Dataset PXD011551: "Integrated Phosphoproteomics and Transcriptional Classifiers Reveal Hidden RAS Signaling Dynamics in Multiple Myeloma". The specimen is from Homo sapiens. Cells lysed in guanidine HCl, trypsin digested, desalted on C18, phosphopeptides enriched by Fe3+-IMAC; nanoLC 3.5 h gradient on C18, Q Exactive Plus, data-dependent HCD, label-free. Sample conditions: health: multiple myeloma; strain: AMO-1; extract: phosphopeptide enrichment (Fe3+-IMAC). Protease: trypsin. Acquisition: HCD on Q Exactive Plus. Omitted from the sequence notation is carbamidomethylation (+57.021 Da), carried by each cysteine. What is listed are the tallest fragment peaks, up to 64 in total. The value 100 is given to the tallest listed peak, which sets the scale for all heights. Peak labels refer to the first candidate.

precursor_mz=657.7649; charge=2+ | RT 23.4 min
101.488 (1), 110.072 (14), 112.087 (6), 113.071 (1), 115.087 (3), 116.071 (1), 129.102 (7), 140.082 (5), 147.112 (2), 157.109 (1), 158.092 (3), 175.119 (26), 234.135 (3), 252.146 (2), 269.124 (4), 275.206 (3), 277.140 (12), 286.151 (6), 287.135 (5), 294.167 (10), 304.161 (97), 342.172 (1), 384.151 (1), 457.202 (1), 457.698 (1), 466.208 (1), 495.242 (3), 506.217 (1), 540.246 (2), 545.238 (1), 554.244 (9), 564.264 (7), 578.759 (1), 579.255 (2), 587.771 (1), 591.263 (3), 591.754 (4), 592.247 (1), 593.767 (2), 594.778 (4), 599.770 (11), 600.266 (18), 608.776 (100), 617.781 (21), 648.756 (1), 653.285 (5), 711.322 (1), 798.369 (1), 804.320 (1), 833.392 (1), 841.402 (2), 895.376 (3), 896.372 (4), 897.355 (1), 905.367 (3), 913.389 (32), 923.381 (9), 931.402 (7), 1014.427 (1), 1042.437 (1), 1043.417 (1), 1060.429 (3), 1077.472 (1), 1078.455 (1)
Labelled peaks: [(175.119, "y1 +R"), (304.161, "y2 +E"), (506.217, "y4 +SD"), (653.285, "y5 +F"), (294.167, "b2 +HR"), (495.242, "b4 +SN"), (157.109, "y1-H2O"), (158.092, "y1-NH3"), (286.151, "y2-H2O"), (287.135, "y2-NH3"), (923.381, "y8-H3PO4"), (540.246, "y9-H3PO4²⁺"), (277.140, "b2-NH3"), (564.264, "b5-H3PO4"), (798.369, "b7-H3PO4"), (913.389, "b8-H3PO4"), (457.202, "b8-H3PO4²⁺"), (1042.437, "b9-H3PO4"), (608.776, "precursor-H3PO4²⁺"), (648.756, "precursor-H2O²⁺"), (110.072, "imm H"), (112.087, "imm R-NH3")]
Sequences that fit:
1. HRSNS(ph)FSDER [good]
Elemental formula: C49H76N19O22P
Calculated monoisotopic mass: 1313.5150 Da
Share of listed intensity explained: 70%
Bonds covered: 6 of 9
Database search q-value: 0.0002
Source protein: Neuroblast differentiation-associated protein AHNAK (AHNAK, Q09666)
Location: 5778-5787
Precursor neutral mass: 1313.515 Da